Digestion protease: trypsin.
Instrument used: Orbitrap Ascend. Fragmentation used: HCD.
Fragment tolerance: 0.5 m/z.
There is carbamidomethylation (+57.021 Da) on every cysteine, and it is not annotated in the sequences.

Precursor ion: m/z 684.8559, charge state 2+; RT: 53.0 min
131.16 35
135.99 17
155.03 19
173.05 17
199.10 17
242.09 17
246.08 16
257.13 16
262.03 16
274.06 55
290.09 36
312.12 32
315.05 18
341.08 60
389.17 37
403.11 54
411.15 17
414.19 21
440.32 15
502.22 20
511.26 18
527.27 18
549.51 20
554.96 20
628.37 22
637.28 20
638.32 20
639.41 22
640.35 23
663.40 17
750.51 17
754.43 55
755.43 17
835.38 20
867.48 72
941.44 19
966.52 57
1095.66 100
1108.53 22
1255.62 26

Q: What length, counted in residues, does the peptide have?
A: A total of 11 residues.

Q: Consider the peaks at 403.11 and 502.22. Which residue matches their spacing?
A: Subtraction gives 99.11, which matches the residue mass of valine (V) (99.07).

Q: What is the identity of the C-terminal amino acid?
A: Lysine, written K.

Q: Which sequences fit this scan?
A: {"ICEVINEAVWK(+8)": "almost certain"}

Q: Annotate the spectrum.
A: y1+ (155.03), a2+ (246.08), b2+ (274.06), y2+ (341.08), b3+ (403.11), y3+ (440.32), b4+ (502.22), y4+ (511.26), y10++ (628.37), y5+ (640.35), y6+ (754.43), y6+ iso1 (755.43), y7+ (867.48), y8+ (966.52), y9+ (1095.66), y10+ (1255.62)

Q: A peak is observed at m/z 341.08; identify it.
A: m/z 341.08 represents y2+, namely the last 2 residues (WK), charge 1+.

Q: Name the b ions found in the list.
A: b2, b3 and b4.

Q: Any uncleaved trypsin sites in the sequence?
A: No missed sites.